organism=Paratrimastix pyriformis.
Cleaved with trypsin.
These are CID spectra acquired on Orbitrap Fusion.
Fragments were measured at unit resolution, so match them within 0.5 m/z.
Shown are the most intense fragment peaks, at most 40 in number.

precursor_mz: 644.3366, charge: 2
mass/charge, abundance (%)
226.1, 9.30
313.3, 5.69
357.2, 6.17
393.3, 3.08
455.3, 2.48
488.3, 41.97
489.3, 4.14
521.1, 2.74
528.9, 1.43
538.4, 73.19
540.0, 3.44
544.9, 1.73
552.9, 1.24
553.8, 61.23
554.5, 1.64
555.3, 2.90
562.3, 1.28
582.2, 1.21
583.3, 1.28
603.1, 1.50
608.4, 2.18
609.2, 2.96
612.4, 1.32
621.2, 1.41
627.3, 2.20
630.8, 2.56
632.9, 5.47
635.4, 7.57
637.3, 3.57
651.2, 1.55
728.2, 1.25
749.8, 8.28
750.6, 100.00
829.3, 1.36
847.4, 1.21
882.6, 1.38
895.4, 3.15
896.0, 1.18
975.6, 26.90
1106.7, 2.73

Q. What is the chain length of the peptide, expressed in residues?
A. 8 residues long.

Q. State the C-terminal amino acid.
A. Y, that is, tyrosine.

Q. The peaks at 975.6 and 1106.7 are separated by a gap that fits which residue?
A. That is a gap of 131.1, so it matches methionine (M) (residue mass 131.0).

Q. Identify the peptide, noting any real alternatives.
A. (tmt)-YPFLPQMY (prob. 99%)

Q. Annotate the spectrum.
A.
ion	m/z
y2	313.3
b1	393.3
y4	538.4
precursor-H2O^2+	635.4
b3	637.3
b4	750.6
b6	975.6
b7	1106.7

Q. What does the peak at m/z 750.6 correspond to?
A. The annotation at m/z 750.6 is b4, which stands for the first 4 residues (YPFL), charge 1+.

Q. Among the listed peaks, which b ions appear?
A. b1, b3, b4, b6 and b7.